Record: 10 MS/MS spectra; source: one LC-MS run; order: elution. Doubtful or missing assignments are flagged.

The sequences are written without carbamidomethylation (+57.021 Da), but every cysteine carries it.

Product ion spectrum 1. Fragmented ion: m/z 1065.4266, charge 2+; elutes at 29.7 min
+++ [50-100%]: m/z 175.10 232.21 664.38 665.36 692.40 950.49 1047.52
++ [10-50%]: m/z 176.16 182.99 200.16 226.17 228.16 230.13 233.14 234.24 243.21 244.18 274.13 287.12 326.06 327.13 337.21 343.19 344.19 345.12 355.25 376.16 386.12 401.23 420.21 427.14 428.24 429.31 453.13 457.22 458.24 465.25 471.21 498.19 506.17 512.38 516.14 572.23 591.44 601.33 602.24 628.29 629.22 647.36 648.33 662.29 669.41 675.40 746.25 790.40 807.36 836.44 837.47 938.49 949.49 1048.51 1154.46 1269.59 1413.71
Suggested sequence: AQSNGSGN(+0.98)GSDSEMDTSSLER
Confidence: 85%
Fragment matches: 175.10 is y1+; 182.99 is b2-NH3+; 200.16 is b2+; 287.12 is b3+; 401.23 is b4+; 591.44 is y5+; 602.24 is b7+; 675.40 is y6-NH3+; 692.40 is y6+; 746.25 is a9+; 790.40 is y7-NH3+; 807.36 is y7+; 938.49 is y8+; 1154.46 is y10+; 1269.59 is y11+; 1413.71 is y13+

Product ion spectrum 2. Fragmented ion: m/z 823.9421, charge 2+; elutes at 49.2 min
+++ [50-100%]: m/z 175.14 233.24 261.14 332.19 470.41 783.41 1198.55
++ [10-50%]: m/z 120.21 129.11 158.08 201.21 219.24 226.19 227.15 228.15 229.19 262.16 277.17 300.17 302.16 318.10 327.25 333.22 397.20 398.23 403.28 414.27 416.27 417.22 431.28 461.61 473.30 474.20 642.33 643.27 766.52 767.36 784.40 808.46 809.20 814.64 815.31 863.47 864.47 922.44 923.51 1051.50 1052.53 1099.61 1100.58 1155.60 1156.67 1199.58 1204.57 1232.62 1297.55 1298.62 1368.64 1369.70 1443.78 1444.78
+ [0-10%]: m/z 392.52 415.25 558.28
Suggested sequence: LFAVFERPQGSPAAR via the M+1 peak
Confidence: 99%
Fragment matches: 120.21 is imm F; 158.08 is y1-NH3+; 175.14 is y1+; 229.19 is y2-NH3+; 233.24 is a2+; 261.14 is b2+; 300.17 is y3-NH3+; 332.19 is b3+; 397.20 is y4-NH3+; 403.28 is a4+; 414.27 is y4+; 431.28 is b4+; 470.41 is y9++; 558.28 is y6+; 783.41 is y8+; 784.40 is y8+ 13C; 814.64 is parent-H2O++; 863.47 is b7+; 864.47 is b7+ 13C; 922.44 is y9-NH3+; 923.51 is y9-NH3+ 13C; 1051.50 is y10-NH3+; 1052.53 is y10-NH3+ 13C; 1198.55 is y11-NH3+; 1199.58 is y11-NH3+ 13C; 1232.62 is b11+; 1443.78 is a14+

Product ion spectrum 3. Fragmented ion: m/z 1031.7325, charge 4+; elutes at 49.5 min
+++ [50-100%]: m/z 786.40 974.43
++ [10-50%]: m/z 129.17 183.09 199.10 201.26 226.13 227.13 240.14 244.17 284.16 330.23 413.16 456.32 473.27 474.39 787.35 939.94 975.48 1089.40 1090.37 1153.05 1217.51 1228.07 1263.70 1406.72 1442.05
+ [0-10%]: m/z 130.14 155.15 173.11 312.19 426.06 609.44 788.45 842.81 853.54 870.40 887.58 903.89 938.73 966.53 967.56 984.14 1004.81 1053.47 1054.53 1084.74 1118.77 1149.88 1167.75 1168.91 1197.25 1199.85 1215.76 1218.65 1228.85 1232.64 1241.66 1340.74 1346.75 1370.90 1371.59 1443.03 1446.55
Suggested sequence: EAENPEGEEKEAATLEVERPLPMEVEKN(+0.98)STPSEPGSGR
Confidence: 85%
Fragment matches: 173.11 is a2+; 183.09 is b2-H2O+; 201.26 is b2+; 312.19 is b3-H2O+; 330.23 is b3+; 426.06 is b4-H2O+; 456.32 is y5-NH3+; 473.27 is y5+; 474.39 is y5+ 13C; 609.44 is y12++; 786.40 is y8+; 787.35 is y8+ 13C; 842.81 is y23+++; 853.54 is y16++; 870.40 is y9-NH3+; 887.58 is y9+; 967.56 is b9-H2O+; 974.43 is y10+; 975.48 is y10+ 13C; 1004.81 is y28+++; 1089.40 is y11+; 1090.37 is y11+ 13C; 1149.88 is y21++; 1217.51 is y12+; 1218.65 is y12+ 13C; 1263.70 is y23++; 1346.75 is y13+; 1370.90 is y25++; 1442.05 is y27++

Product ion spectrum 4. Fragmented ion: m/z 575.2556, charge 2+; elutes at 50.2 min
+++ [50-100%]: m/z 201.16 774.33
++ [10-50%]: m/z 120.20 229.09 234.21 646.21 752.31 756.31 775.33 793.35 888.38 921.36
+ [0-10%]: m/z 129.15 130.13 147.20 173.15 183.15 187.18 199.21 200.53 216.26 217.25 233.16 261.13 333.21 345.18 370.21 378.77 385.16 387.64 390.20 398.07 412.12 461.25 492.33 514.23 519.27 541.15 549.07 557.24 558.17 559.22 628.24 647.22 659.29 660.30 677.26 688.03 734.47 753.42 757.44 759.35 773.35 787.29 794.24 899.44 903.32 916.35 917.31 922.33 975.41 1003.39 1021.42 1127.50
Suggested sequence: DLFPYEESK + a sodium ion in place of a proton (+21.982 Da) (site open)
Confidence: 90%
Fragment matches: 120.20 is imm F; 129.15 is y1-H2O+; 147.20 is y1+; 201.16 is a2+; 229.09 is b2+; 234.21 is y2+; 385.16 is y3+; 387.64 is y6++; 461.25 is y7++; 514.23 is y4+; 659.29 is y5-H2O+; 660.30 is y5-NH3+; 677.26 is y5+; 756.31 is y6-H2O+; 757.44 is y6-H2O+ 13C; 774.33 is y6+; 775.33 is y6+ 13C; 888.38 is a7+; 903.32 is y7-H2O+; 916.35 is b7+; 917.31 is b7+ 13C; 921.36 is y7+; 922.33 is y7+ 13C; 975.41 is a8+; 1003.39 is b8+

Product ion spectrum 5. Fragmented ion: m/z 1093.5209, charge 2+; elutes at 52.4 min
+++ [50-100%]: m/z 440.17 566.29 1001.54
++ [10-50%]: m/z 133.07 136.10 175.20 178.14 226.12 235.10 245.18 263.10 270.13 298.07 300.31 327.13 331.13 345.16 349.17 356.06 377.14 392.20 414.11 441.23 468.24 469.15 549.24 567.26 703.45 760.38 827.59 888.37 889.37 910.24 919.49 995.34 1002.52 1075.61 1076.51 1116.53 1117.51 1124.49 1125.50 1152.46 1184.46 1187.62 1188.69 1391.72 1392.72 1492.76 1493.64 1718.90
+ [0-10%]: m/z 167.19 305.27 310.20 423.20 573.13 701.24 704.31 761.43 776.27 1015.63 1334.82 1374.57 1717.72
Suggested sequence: LGCHPQTGFADIQGHPFFR via the M+1 peak
Confidence: 99%
Fragment matches: 175.20 is y1+; 305.27 is y2-NH3+; 331.13 is b3+; 440.17 is a4+; 468.24 is b4+; 549.24 is y4-NH3+; 566.29 is y4+; 567.26 is y4+ 13C; 703.45 is y5+; 760.38 is y6+; 761.43 is y6+ 13C; 776.27 is b7-H2O+; 888.37 is y7+; 889.37 is y7+ 13C; 1001.54 is y8+; 1002.52 is y8+ 13C; 1116.53 is y9+; 1117.51 is y9+ 13C; 1184.46 is b11+; 1187.62 is y10+; 1188.69 is y10+ 13C; 1334.82 is y11+; 1391.72 is y12+; 1392.72 is y12+ 13C; 1492.76 is y13+; 1493.64 is y13+ 13C; 1717.72 is y15+; 1718.90 is y15+ 13C

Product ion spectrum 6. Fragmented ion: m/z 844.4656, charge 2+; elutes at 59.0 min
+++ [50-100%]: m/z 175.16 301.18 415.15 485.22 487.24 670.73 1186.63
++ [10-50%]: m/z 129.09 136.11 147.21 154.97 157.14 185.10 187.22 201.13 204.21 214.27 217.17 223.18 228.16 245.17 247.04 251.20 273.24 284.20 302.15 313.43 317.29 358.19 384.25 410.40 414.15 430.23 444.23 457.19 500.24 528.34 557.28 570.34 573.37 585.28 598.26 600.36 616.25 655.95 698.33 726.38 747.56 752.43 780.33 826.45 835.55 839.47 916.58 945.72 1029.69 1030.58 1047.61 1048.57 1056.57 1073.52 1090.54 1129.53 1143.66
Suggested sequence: AIYHLQLFEELRR
Confidence: 99%
Fragment matches: 136.11 is imm Y; 157.14 is a2+; 175.16 is y1+; 185.10 is b2+; 444.23 is y3+; 457.19 is a4+; 485.22 is b4+; 570.34 is a5+; 573.37 is y4+; 598.26 is b5+; 670.73 is y10++; 698.33 is a6+; 726.38 is b6+; 752.43 is y11++; 835.55 is parent-H2O++; 839.47 is b7+; 1073.52 is y8-NH3+; 1090.54 is y8+; 1186.63 is y9-NH3+

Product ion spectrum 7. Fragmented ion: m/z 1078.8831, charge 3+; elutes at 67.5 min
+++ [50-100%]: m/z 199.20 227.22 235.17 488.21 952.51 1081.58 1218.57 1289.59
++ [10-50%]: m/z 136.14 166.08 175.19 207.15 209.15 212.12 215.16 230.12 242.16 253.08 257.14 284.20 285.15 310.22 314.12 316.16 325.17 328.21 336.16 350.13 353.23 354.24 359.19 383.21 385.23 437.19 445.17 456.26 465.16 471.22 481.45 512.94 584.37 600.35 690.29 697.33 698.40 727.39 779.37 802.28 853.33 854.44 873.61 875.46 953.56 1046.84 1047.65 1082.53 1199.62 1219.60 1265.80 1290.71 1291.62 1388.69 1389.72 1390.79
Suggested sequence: ILTQPHFMALLQTHDVVAHEVYSDEALR via the M+1 peak
Confidence: 99%
Fragment matches: 136.14 is imm Y; 175.19 is y1+; 199.20 is a2+; 209.15 is b2-H2O+; 227.22 is b2+; 310.22 is b3-H2O+; 328.21 is b3+; 359.19 is y3+; 456.26 is b4+; 471.22 is y4-NH3+; 488.21 is y4+; 690.29 is y6+; 697.33 is b12++; 802.28 is y14++; 853.33 is y7+; 952.51 is y8+; 953.56 is y8+ 13C; 1081.58 is y9+; 1082.53 is y9+ 13C; 1218.57 is y10+; 1219.60 is y10+ 13C; 1265.80 is b11+; 1289.59 is y11+; 1290.71 is y11+ 13C; 1388.69 is y12+

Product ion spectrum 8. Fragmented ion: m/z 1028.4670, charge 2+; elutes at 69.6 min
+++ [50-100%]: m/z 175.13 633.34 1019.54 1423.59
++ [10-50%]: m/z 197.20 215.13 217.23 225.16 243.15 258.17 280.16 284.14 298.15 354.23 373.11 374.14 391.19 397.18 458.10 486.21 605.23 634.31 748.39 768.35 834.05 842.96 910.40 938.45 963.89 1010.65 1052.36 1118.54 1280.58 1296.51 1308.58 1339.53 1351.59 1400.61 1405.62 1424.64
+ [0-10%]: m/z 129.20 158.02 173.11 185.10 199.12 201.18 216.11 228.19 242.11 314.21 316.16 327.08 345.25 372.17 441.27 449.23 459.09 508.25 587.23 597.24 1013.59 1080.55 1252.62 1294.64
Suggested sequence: unidentified

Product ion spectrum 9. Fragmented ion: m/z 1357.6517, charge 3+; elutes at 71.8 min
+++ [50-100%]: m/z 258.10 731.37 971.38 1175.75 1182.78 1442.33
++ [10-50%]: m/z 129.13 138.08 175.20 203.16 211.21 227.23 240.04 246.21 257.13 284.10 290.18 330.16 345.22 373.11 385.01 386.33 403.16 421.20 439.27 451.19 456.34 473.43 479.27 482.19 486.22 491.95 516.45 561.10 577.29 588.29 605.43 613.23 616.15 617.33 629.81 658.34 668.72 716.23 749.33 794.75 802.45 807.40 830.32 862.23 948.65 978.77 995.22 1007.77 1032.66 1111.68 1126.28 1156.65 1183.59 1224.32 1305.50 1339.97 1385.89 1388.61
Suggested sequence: VMECLASGILLPGGPGLHDPCERDPTDALSYMTIQQK via the M+1 peak
Confidence: 90%
Fragment matches: 129.13 is y1-H2O+; 138.08 is y2++; 203.16 is a2+; 257.13 is y2-H2O+; 403.16 is y3+; 456.34 is y7++; 516.45 is y4+; 617.33 is y5+; 802.45 is y20+++; 830.32 is b8-H2O+; 948.65 is y16++; 1111.68 is y9+; 1182.78 is y10+; 1183.59 is y10+ 13C; 1442.33 is y26++

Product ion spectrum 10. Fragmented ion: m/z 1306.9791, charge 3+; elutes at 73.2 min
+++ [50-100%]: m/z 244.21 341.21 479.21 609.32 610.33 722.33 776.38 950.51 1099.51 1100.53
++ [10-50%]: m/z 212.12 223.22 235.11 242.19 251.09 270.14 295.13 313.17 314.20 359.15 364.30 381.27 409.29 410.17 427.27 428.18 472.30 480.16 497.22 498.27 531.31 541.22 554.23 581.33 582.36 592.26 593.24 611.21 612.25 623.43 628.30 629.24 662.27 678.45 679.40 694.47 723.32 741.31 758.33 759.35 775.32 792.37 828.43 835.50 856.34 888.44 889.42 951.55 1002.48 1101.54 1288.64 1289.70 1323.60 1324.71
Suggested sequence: VTSAIHLIDPNTLQVADIDGSTFWSHPFNSLCHPK via the M+1 peak
Confidence: 98%
Fragment matches: 244.21 is y2+; 270.14 is b3-H2O+; 341.21 is b4-H2O+; 359.15 is b4+; 381.27 is y3+; 428.18 is y7++; 472.30 is b5+; 541.22 is y4+; 581.33 is b11++ or a6+; 609.32 is b6+; 662.27 is y11++; 722.33 is b7+; 741.31 is y6+; 835.50 is b8+; 950.51 is b9+; 1002.48 is y8+; 1099.51 is y9+; 1100.53 is y9+ 13C; 1323.60 is y11+

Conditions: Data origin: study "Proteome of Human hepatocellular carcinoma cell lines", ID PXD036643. Sample from Homo sapiens. Conditions of this sample: run type: fraction series; strain: HCCLM3; material: cultured cells; health: hepatocellular carcinoma; medium: DMEM with 10% fetal bovine serum; extract: whole-cell lysate tryptic peptides, high-pH reversed-phase fractionated; fraction: 1. Protein digestion was performed with trypsin. Note that the data were acquired on Q Exactive HF with HCD fragmentation. The fragment scans are low resolution (about ±0.5 m/z).